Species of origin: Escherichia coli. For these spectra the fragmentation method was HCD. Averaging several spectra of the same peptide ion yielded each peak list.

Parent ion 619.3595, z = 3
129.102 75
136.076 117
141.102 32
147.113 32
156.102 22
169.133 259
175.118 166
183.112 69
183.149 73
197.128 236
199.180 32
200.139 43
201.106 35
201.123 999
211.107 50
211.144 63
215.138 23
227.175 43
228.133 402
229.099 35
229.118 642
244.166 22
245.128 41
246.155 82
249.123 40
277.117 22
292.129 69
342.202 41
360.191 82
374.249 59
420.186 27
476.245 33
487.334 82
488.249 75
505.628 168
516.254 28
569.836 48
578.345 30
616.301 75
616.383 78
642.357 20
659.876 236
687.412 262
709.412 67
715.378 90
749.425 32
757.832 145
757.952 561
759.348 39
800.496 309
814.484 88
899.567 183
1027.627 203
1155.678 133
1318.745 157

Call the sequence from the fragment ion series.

The precursor appears at m/z 619.3595 with charge 3+; its neutral mass is 1855.057 Da.

The y-ion series, read from the C-terminus, with a start of 19.018 (water plus a proton):
y1 175.118: +156.100 = R
y3 374.249: +199.131 = a gap consistent with A + K
y4 487.334: +113.085 = L/I
y5 616.383: +129.049 = E
y6 687.412: +71.029 = A
y7 800.496: +113.084 = L/I
y8 899.567: +99.071 = V
y9 1027.627: +128.060 = Q
y10 1155.678: +128.051 = Q
y11 1318.745: +163.067 = Y
What remains between the final y ion and the whole peptide (MH+)? 537.32 = residues left unassigned

The b series goes from the N-terminus, and its starting value is a proton (1.007):
b2 229.118: +228.111 = a gap consistent with D + L/I, or E + V, or M + P
b3 342.202: +113.084 = L/I

Given the precursor mass, the b ion at 342.202 and the y ion at 1318.745 break bonds that are 196.12 apart: a gap consistent with P + V

Result: <228.111>L<196.12>YQQVLAEL<199.131>R, incomplete where a mass is shown. L = Leu or Ile.

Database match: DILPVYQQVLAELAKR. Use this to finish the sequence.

Gap 228.111 -> DI (228.111)
Gap 196.12 -> PV (196.121)
Gap 199.131 -> AK (199.132)
The peptide's calculated mass is 1855.057 Da.

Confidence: 99%
Assigned peaks: y1 175.12, y3 374.25, y4 487.33, y5 616.38, y6 687.41, y7 800.50, y8 899.57, y9 1027.63, y10 1155.68, y10^2+ 578.35, y11 1318.75, y11^2+ 659.88, y12^2+ 709.41, y13^3+ 505.63, y14^2+ 814.48, b2 229.12, b3 342.20, y10-NH3^2+ 569.84, y13-NH3^2+ 749.43, b2-H2O 211.11, a2 201.12, internal PV-CO 169.13, internal LP-CO 183.15, internal PV 197.13, internal IL-CO 199.18, internal AK 200.14, internal LP 211.14, internal IL 227.18, internal QV 228.13, internal YQ 292.13, internal PVY 360.19, internal YQQ 420.19, internal PVYQ 488.25, internal PVYQQ 616.30, internal PVYQQV 715.38, immonium Y 136.08